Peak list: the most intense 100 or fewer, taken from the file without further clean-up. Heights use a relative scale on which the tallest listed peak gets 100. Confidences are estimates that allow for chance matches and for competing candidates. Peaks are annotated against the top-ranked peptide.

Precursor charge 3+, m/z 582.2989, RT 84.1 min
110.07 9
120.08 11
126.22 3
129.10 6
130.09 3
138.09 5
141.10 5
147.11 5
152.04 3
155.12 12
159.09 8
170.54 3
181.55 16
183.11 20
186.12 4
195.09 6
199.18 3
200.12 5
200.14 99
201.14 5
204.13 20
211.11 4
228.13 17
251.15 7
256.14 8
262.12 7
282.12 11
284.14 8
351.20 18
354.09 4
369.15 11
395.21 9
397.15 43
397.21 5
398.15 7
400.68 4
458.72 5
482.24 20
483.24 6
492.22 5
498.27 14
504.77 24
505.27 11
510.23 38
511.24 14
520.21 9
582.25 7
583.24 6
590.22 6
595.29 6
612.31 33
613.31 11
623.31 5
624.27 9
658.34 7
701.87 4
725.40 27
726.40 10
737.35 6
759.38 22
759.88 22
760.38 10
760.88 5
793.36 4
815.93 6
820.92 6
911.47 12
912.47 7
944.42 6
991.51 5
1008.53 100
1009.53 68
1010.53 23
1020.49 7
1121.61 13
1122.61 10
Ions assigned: y1 (147.11) | y2 (204.13) | y3 (351.20) | y4 (498.27) | y5 (612.31) | y6 (725.40) | y7 (911.47) | y8 (1008.53) | y8(2+) (504.77) | y9 (1121.61) | y12(2+) (701.87) | y13(2+) (759.38) | b2 (228.13) | b6 (624.27) | b7 (737.35) | b9 (1020.49) | y1-H2O (129.10) | y1-NH3 (130.09) | y2-H2O (186.12) | y5-NH3 (595.29) | y8-NH3 (991.51) | b2-NH3 (211.11) | a2 (200.14) | internal GH (195.09) | internal HL (251.15) | internal PW-CO (256.14) | internal NF (262.12) | internal SGH (282.12) | internal PW (284.14) | internal SGHL (395.21) | internal DSGH (397.15) | H immonium (110.07) | F immonium (120.08) | W immonium (159.09) | a2 13C (201.14) | internal DSGH 13C (398.15) | y8(2+) 13C (505.27) | y5 13C (613.31) | y6 13C (726.40) | y13(2+) 13C (759.88) | y13(2+) 13C2 (760.38) | y13(2+) 13C3 (760.88) | y7 13C (912.47) | y8 13C (1009.53) | y8 13C2 (1010.53) | y9 13C (1122.61)
Likeliest peptide: NLDSGHLPWINFFGK
Posterior probability: 99%
Modifications: none; Molecular formula: C83H117N21O21; Monoisotopic mass: 1743.8733 Da; Mass error: +0.9 ppm; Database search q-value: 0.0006; Residues the ladder does not order: N1-L2, S4-H6

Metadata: Organism of origin: Lepeophtheirus salmonis. Sample details: material: cement (egg string material); time: adult female; extract: SDS-PAGE gel band at 100 kDa. Proteins were cut into peptides with trypsin. Data were collected with HCD fragmentation on Orbitrap Eclipse.